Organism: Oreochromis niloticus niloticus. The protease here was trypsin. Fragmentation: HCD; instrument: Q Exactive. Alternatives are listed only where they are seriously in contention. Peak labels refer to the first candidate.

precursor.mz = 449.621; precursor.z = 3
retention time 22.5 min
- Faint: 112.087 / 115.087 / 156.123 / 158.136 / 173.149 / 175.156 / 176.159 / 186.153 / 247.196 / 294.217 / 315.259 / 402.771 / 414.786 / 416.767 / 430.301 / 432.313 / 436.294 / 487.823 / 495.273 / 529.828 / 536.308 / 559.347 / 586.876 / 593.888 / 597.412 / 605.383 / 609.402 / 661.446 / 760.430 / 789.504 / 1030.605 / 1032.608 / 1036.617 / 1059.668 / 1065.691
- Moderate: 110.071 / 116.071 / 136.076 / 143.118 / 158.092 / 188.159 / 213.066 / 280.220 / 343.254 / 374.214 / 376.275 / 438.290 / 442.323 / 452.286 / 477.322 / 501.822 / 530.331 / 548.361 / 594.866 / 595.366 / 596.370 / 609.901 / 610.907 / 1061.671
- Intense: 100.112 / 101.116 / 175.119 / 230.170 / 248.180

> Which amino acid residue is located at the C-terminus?
Arginine, written R.

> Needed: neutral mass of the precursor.
First m/z − 1.00728, then × 3: 1345.841 Da.

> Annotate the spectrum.
| m/z | ion |
|---|---|
| 230.170 | cleaved tag |
| 175.119 | y1 |
| 530.331 | b7++ |
| 452.286 | b5++ |
| 158.092 | y1-NH3 |
| 501.822 | b6++ |
| 416.767 | b4++ |
| 760.430 | y8 |
| 112.087 | imm R-NH3 |
| 294.217 | b1++ |
| 586.876 | b8++ |

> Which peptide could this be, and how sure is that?
1) [TMT6plex]-K[TMT6plex]GSTAVGIR	confident, 99%

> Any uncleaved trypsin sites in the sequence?
Cleavage was missed after K1, for a total of 1.